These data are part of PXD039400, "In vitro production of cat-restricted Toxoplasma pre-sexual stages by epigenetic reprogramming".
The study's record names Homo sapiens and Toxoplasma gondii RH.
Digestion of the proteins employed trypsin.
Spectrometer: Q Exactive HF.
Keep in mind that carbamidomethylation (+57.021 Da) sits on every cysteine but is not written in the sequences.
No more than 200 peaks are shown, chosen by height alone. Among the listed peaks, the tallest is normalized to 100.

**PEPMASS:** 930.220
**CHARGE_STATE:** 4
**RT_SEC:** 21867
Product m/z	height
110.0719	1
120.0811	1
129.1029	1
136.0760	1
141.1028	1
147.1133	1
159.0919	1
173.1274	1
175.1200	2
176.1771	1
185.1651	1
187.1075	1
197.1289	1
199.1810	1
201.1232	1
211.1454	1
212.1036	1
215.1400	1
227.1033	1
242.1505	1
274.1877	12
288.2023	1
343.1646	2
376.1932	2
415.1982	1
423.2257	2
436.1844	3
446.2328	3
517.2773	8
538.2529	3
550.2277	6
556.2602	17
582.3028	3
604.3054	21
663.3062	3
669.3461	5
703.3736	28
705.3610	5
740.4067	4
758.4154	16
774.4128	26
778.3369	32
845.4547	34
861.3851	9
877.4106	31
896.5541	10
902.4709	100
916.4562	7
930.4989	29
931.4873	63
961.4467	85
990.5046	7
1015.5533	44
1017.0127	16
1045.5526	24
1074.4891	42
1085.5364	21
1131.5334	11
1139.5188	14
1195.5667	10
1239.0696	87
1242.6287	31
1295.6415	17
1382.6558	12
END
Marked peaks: 175.1200 -> y1 +R | 274.1877 -> y2 +V | 446.2328 -> y4 +GD | 517.2773 -> y5 +A | 604.3054 -> y6 +S | 703.3736 -> y7 +V | 774.4128 -> y8 +A | 845.4547 -> y9 +A | 423.2257 -> y9^2+ | 902.4709 -> y10 +G | 1015.5533 -> y11 +I | 201.1232 -> b2 +VT | 582.3028 -> b5 +PFH | 961.4467 -> b17^2+ | 1074.4891 -> b19^2+ +PE | 1239.0696 -> b22^2+ +LTD | 173.1274 -> a2 | 187.1075 -> internal VS | 197.1289 -> internal LT-H2O | 211.1454 -> internal LP | 215.1400 -> internal LT | 227.1033 -> internal PE | 242.1505 -> internal IGA | 343.1646 -> internal AGDV | 556.2602 -> internal PELTD | 669.3461 -> internal PELTDL | 110.0719 -> imm. H | 120.0811 -> imm. F
Candidates, best first:
* VTPFHGEAQEM(ox)LEDHALPELTDLLIGAAVSAGDVR (good)
Mods: oxidation on M11 | Matched intensity: 57% | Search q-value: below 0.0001